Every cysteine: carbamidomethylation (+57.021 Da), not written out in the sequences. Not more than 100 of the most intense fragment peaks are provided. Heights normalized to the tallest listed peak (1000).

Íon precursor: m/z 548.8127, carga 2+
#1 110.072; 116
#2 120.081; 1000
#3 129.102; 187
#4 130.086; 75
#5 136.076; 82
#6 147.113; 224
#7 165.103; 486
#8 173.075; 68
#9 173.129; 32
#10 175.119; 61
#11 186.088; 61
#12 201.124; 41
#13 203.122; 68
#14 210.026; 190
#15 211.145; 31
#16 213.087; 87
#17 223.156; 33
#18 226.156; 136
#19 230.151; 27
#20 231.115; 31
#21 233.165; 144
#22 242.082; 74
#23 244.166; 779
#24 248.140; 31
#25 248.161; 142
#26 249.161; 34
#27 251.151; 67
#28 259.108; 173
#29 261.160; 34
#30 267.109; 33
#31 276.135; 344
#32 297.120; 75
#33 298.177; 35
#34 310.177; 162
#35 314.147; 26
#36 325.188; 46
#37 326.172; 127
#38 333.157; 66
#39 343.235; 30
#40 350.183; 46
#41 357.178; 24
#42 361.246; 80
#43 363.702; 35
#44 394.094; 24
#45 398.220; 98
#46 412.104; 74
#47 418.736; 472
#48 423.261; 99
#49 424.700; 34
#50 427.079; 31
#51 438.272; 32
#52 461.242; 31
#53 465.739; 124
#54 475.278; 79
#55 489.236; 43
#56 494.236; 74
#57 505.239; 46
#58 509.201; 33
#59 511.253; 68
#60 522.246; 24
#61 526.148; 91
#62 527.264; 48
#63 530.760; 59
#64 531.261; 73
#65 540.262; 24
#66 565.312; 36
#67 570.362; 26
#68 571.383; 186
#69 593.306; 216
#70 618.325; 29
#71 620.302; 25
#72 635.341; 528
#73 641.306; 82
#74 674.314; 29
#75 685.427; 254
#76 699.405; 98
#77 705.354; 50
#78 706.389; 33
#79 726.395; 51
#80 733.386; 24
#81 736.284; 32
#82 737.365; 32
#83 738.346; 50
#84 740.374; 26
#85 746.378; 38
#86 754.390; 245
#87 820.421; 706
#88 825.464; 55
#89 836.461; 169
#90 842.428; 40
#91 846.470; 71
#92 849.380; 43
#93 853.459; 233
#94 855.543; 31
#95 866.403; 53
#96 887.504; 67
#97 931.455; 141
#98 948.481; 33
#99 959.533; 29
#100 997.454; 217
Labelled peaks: 147.11 is y1 +K, 244.17 is y2 +P, 343.24 is y3 +V, 570.36 is y5 +NL, 699.41 is y6 +E, 836.46 is y7 +H, 418.74 is y7++, 475.28 is y8++ +L, 261.16 is b2 +FL, 398.22 is b3 +H, 527.26 is b4 +E, 641.31 is b5 +N, 754.39 is b6 +L, 853.46 is b7 +V, 129.10 is y1-H2O, 130.09 is y1-NH3, 226.16 is y2-H2O, 737.37 is b6-NH3, 233.17 is a2, 726.40 is a6, 825.46 is a7, 357.18 is internal ENL, 494.24 is internal LHEN, 110.07 is immonium H, 120.08 is immonium F
Potential peptides:
1) FLHENLVPK - 0.99
PTMs: none
Precursor error: +2.9 ppm
Bond coverage: 8 of 8
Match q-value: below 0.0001
From protein: Isovaleryl-CoA dehydrogenase, mitochondrial (Ivd, A0A9J7G720)
Position in protein: 55-63
Neutral mass: 1095.611 Da
Likely also present: FQGQPDIYK, charge 2, m/z 548.28; its peaks: 276.14 is b2, 310.18 is y2, 333.16 is b3, 423.26 is y3, 635.34 is y5, 820.42 is y7, 948.48 is y8

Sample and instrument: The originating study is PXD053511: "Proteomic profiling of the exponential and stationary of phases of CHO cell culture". The sample was prepared from Cricetulus griseus. A non-antibody-producing CHO-K1GS cell line was grown in shake flasks to compare the proteome of exponential and stationary growth phases. Cells were harvested at 96 h (exponential, n = 4 flasks) and at 168 h (stationary, n = 4 flasks) after seeding. Sample conditions: strain: CHO-K1GS (non-antibody producing); material: cell pellet; medium: CD FortiCHO with 4 mM L-glutamine; treatment: cycloheximide before harvest; dose: 100 µg/ml for 5 min; time: 96 h (exponential phase). Protease used: trypsin. Mass spectrometer: Orbitrap Eclipse. Fragmentation method: HCD.